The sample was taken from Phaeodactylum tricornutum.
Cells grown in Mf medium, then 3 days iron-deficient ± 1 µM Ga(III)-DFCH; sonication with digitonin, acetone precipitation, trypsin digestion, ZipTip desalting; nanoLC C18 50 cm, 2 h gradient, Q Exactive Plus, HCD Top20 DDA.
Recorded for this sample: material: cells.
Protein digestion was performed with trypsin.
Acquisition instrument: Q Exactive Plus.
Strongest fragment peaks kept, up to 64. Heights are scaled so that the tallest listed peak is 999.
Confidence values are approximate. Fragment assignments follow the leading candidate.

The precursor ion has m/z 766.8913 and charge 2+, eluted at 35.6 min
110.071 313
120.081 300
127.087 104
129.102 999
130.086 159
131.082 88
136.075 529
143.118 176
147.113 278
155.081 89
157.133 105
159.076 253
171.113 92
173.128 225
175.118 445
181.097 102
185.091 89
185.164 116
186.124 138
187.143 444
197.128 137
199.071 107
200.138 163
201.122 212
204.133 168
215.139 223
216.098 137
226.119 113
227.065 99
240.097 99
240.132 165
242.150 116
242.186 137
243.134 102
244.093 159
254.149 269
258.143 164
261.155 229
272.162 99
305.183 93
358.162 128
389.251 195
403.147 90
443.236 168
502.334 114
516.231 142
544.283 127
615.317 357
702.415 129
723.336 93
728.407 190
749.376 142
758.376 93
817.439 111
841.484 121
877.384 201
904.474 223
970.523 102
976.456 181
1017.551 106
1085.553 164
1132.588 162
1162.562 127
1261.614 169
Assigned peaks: {"y1-18": 129.10, "y1-17": 130.09, "a2": 131.08, "y1": 147.11, "b2": 159.08, "y2-18": 186.12, "y2": 204.13, "b3-18": 254.15, "b3": 272.16, "internal IED": 358.16, "y3": 389.25, "internal SDAE": 403.15, "y4": 502.33, "b5": 516.23, "y6": 702.42, "precursor-17^2+": 758.38, "y7": 817.44, "y8": 904.47, "y9": 1017.55, "y10": 1132.59, "y11": 1261.61}
Suggested sequence: ASIEDLSDAELK[Carbamidomethyl]GK - medium, 75%; or other - very low, 25%